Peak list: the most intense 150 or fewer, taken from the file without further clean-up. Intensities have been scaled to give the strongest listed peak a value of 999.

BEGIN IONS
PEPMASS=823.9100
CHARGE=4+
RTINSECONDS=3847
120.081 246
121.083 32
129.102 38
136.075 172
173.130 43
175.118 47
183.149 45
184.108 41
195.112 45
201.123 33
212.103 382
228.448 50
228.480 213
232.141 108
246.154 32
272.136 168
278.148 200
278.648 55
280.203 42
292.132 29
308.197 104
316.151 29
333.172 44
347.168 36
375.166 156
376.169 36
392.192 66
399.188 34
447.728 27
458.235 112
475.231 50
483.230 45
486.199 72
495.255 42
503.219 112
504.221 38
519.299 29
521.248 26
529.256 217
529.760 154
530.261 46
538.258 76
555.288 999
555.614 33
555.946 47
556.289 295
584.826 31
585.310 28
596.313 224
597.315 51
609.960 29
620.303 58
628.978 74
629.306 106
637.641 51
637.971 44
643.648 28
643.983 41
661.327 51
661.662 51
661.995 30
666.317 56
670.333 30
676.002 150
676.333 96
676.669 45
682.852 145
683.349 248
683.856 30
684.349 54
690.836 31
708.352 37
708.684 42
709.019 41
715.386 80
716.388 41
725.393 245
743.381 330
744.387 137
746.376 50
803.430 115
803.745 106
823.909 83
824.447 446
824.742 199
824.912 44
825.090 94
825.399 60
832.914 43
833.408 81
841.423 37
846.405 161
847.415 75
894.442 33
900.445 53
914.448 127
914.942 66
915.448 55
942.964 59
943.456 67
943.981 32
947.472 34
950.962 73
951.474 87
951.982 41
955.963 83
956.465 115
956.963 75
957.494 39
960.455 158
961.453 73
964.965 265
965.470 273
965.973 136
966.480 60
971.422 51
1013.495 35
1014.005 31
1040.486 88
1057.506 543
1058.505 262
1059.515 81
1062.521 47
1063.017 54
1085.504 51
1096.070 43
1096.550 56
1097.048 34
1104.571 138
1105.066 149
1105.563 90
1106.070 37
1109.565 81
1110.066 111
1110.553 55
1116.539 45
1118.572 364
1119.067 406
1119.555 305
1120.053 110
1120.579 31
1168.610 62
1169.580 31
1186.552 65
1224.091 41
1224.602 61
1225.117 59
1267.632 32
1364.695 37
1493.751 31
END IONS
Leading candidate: RDPNLFPFEKEGPHYTPPIPNYQPPEGR (firm)
Calculated monoisotopic mass: 3291.6101 Da; Mass error: +0.2 ppm; Bond coverage: 18 of 27; Protein: Large ribosomal subunit protein mL40 (MRPL40, Q9NQ50); Location: 164-191; Neutral mass: 3291.611 Da; Residues whose order the peaks leave open: R1-D2, P3-N4, P7-E9, K10-H14, P25-E26
Fragment assignments:
imm. F	120.081
imm. F M+1	121.083
imm. Y	136.075
y1	175.118
internal PN-CO	184.108
internal PP	195.112
internal PN	212.103
y2	232.141
b2	272.136
y5^2	278.148
y5^2 M+1	278.648
internal PPI	308.197
y6-H2O^2	333.172
internal PNY	375.166
internal PNY M+1	376.169
y4	458.235
b4	483.230
y9^2	529.256
y9^2 M+1	529.760
y9^2 M+2	530.261
y5-NH3	538.258
y5	555.288
b14^3	555.614
b14^3 M+1	555.946
y5 M+1	556.289
b5	596.313
b5 M+1	597.315
b15^3	609.960
b16^3	643.648
b16^3 M+1	643.983
y6-NH3	666.317
b17^3	676.002
b17^3 M+1	676.333
b17^3 M+2	676.669
y12^2	682.852
y6	683.349
y6 M+1	684.349
b18^3	708.352
b18^3 M+1	708.684
b18^3 M+2	709.019
a6	715.386
a6 M+1	716.388
b6	743.381
b6 M+1	744.387
p^4	823.909
b14^2	832.914
y7	846.405
y7 M+1	847.415
b15^2	914.448
b15^2 M+1	914.942
b15^2 M+2	915.448
b16-H2O^2	955.963
b16-NH3^2	956.465
b16-NH3^2 M+1	956.963
y8	960.455
y8 M+1	961.453
b16^2	964.965
b16^2 M+1	965.470
b16^2 M+2	965.973
b16^2 M+3	966.480
b17^2	1013.495
b17^2 M+1	1014.005
y9-NH3	1040.486
y9	1057.506
y9 M+1	1058.505
y9 M+2	1059.515
b19-H2O^2	1109.565
b19-H2O^2 M+1	1110.066
b9	1116.539
b19^2	1118.572
b19^2 M+1	1119.067
y11	1267.632
y12	1364.695

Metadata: Sample species: Homo sapiens. Sample details: strain: HEK-293T; material: nuclear extract; extract: mNeonGreen-Trap immunoprecipitation. Proteins were cut into peptides with trypsin. These are HCD spectra acquired on Orbitrap Exploris 480.